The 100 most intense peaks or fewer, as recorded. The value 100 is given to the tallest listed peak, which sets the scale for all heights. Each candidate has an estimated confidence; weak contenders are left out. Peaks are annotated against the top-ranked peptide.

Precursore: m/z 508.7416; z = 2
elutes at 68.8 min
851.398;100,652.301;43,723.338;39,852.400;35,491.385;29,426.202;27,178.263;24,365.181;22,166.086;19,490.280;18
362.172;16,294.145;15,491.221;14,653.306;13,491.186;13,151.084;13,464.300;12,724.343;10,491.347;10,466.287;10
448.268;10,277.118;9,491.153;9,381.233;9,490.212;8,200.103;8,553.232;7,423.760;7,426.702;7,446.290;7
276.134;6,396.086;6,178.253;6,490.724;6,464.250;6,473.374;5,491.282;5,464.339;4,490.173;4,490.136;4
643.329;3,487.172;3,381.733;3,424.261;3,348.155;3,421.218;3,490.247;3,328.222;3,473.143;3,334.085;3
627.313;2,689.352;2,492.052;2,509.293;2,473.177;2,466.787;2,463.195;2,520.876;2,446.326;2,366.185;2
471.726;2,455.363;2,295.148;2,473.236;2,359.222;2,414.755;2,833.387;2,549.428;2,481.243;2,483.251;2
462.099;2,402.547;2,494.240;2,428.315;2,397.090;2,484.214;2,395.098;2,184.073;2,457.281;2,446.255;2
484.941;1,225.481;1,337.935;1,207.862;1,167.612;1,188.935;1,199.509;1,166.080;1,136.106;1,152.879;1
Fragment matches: {"166.086": "y_1 +F", "294.145": "y_2 +Q", "365.181": "y_3 +A", "464.250": "y_4 +V", "627.313": "y_5 +Y", "553.232": "b_4", "652.301": "b_5 +V", "723.338": "b_6 +A", "851.398": "b_7 +Q", "276.134": "y_2-H2O", "277.118": "y_2-NH3", "348.155": "y_3-NH3", "833.387": "b_7-H2O", "362.172": "a_3", "200.103": "int. AQ", "295.148": "y_2 isotope", "366.185": "y_3 isotope", "653.306": "b_5 isotope", "724.343": "b_6 isotope", "852.400": "b_7 isotope"}
Interpretation: M(+15.99)EIYVAQF (prob. 0.99)
Elemental formula: C47H69N9O14S | Calculated mass: 1015.4685 Da | Precursor error: +0.2 ppm | Backbone bonds with an ion: 5 of 7 | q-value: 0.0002 | Source protein: Bridging integrator 2 (BIN2, Q9UBW5) | Protein positions: 125-132 | Organism: Homo sapiens | Neutral mass: 1015.469 Da | Residues the ladder does not order: M1-I3

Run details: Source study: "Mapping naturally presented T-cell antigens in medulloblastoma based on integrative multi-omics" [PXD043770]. The material is from Homo sapiens. Conditions of this sample: material: brain tumor tissue; clinical group: medulloblastoma; extract: HLA class I immunoprecipitation (W6/32). These are peptides measured without any protease digest. Precursors were fragmented using CID; instrument: Orbitrap Fusion Lumos.